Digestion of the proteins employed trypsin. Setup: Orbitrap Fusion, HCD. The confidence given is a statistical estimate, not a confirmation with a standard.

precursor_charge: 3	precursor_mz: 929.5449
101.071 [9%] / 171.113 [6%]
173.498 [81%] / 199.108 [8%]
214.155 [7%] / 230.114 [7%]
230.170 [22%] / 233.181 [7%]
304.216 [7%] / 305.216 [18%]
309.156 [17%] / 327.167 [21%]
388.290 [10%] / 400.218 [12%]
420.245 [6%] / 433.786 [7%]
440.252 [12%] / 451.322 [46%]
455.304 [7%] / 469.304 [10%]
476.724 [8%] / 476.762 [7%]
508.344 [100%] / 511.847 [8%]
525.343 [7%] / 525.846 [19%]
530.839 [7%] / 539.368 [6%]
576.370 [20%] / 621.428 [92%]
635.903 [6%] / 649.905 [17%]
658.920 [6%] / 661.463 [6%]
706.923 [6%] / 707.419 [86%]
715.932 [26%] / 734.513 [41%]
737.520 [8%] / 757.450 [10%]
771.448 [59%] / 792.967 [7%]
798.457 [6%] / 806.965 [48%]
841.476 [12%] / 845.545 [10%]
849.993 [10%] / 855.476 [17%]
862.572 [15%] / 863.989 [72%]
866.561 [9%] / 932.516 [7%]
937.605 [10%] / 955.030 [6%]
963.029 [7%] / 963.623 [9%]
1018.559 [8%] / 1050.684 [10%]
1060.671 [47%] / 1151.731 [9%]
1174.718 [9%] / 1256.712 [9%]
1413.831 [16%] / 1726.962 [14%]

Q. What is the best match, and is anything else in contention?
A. [+304.2071]-K[+304.2071]EALTFDQANPTQILGK[+304.2071]
Estimated probability: 0.99
Also possible: none

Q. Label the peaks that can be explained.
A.
451.322 y1
508.344 y2
621.428 y3
734.513 y4
862.572 y5
963.623 y6
1060.671 y7
530.839 y7++
1174.718 y8
737.520 b1
866.561 b2
433.786 b2++
937.605 b3
469.304 b3++
1050.684 b4
525.846 b4++
1151.731 b5
576.370 b5++
649.905 b6++
1413.831 b7
707.419 b7++
771.448 b8++
806.965 b9++
1726.962 b10
863.989 b10++
845.545 y5-NH3
798.457 b9-NH3++
855.476 b10-NH3++
1018.559 b13-NH3++
171.113 int LG
199.108 int PT
230.114 int TQ
309.156 int PTQ-H2O
327.167 int PTQ
440.252 int PTQI
101.071 Imm-Q
305.216 cleaved tag

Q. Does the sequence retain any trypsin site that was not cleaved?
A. 1, located after K1.

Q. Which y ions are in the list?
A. y1, y2, y3, y4, y5, y6, y7 and y8.

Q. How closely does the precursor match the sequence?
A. Calculated m/z 929.5459 implies an error of -1.1 ppm.

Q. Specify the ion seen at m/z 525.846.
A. Ion: b4++. m/z: 525.846. Corresponds to the first 4 residues (KEAL), charge 2+.